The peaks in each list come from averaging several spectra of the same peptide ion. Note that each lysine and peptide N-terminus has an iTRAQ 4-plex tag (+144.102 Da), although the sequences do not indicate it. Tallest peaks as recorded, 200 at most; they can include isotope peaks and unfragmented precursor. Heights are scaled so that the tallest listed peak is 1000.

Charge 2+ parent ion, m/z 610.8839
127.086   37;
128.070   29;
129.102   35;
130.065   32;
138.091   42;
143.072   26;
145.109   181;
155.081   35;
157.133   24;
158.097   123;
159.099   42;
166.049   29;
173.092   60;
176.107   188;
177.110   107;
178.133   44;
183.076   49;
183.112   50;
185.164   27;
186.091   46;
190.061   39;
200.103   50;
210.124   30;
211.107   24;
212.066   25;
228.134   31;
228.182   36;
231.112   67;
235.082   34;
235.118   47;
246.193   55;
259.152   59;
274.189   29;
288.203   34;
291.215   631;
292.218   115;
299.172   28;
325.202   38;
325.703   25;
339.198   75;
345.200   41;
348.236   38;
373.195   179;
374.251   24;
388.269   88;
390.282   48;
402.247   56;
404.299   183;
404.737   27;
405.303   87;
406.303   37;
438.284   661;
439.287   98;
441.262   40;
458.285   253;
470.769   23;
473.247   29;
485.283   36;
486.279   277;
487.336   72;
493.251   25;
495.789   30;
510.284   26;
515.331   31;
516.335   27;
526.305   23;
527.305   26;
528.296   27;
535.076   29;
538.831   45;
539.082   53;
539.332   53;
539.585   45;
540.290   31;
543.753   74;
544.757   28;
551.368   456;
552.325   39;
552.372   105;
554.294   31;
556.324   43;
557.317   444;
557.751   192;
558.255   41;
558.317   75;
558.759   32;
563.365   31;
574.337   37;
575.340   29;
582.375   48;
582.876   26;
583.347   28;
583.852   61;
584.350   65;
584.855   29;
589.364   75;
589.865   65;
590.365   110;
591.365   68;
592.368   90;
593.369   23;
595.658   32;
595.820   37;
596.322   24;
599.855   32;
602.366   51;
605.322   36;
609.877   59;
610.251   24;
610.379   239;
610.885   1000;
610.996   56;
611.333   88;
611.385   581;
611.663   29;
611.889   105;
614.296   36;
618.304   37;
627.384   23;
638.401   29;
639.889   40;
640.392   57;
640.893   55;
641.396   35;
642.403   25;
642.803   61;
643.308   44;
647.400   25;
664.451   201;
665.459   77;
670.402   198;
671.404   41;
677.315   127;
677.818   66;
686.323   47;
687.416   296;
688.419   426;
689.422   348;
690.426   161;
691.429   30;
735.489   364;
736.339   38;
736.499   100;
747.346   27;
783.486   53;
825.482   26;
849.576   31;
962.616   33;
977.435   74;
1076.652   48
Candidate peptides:
- NNIAIIFK: firm
Calculated mass: 1219.7532 Da | Explained intensity: 48%
Ions assigned:
- 610.885: p++
- 438.284: y2
- 291.215: y1
- 611.385: p++ 13C
- 551.368: y3
- 557.317: b4
- 735.489: y5
- 486.279: b3
- 458.285: a3
- 664.451: y4
- 670.402: b5
- 145.109: tag ion
- 373.195: b2
- 292.218: y1 13C
- 611.889: p++ 13C2
- 552.372: y3 13C
- 736.499: y5 13C
- 439.287: y2 13C
- 665.459: y4 13C
- 558.317: b4 13C
- 259.152: b1
- 783.486: b6
- 602.366: p-NH3++
- 345.200: a2
- 671.404: b5 13C
- 962.616: y7
- 228.134: internal NI
- 540.290: b4-NH3
- 274.189: y1-NH3
- 299.172: internal NIA
- 642.403: a5

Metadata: organism=Plasmodium falciparum. The experiment used HCD for fragmentation.